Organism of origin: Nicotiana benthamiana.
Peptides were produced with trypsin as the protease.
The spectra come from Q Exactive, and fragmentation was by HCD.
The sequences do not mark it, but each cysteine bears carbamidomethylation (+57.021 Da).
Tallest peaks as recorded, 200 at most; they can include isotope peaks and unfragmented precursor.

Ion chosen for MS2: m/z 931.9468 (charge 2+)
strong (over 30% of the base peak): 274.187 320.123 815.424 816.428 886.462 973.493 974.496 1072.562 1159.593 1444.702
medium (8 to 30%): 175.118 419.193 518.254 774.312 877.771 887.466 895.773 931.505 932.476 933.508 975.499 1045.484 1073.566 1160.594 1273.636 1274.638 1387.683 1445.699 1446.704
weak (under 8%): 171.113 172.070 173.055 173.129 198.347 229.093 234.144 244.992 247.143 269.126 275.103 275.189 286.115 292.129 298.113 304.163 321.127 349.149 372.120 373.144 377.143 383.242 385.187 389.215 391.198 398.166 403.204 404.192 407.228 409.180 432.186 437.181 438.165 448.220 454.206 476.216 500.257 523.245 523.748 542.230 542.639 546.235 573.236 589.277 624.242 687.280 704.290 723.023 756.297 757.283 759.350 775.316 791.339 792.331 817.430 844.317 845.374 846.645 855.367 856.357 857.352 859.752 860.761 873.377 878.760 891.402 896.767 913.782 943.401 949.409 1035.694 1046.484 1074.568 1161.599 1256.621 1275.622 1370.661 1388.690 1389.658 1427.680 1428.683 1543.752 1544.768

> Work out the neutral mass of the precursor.
Computed: 1861.879 Da. Method: (m/z − 1.00728) × 2.

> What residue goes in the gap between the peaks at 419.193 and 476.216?
The gap amounts to 57.023; the matching residue is glycine (G) at residue mass 57.021.

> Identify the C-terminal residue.
The residue is arginine (R).

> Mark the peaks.
ion	m/z
y1 +R	175.118
y2 +V	274.187
y3 +D	389.215
y4 +E	518.254
y7 +PSI	815.424
y8 +A	886.462
y9 +S	973.493
y10 +V	1072.562
y11 +S	1159.593
y12 +N	1273.636
y13 +N	1387.683
y14 +G	1444.702
y15 +V	1543.752
b2 +DG	173.055
b3 +F	320.123
b4 +V	419.193
b5 +G	476.216
b7 +NN	704.290
b8 +S	791.339
y12-NH3	1256.621
y13-NH3	1370.661
y14-NH3	1427.680
b6-NH3	573.236
b7-NH3	687.280
b8-NH3	774.312
b9-NH3	873.377
a3	292.129
a4	391.198
a5	448.220
internal GN	172.070
internal NN	229.093
internal FV	247.143
internal GNN	286.115
internal GFV	304.163
internal GNNS	373.144
y2 13C	275.189
b3 13C	321.127
b8-NH3 13C	775.316
y7 13C	816.428
y7 13C2	817.430
y8 13C	887.466
y9 13C	974.496
y9 13C2	975.499
y10 13C	1073.566
y10 13C2	1074.568
y11 13C	1160.594
y11 13C2	1161.599
y12 13C	1274.638
y13 13C	1388.690
y14-NH3 13C	1428.683
y14 13C	1445.699
y14 13C2	1446.704
y15 13C	1544.768

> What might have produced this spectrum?
DGFVGNNSVSAPSIEDVR
Confidence in the match: confident, 99%

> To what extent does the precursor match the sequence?
Theoretical m/z 931.9476; mass error -0.8 ppm.

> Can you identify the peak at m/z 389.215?
The peak at m/z 389.215 is assigned to y3, which represents the last 3 residues (DVR), charge 1+.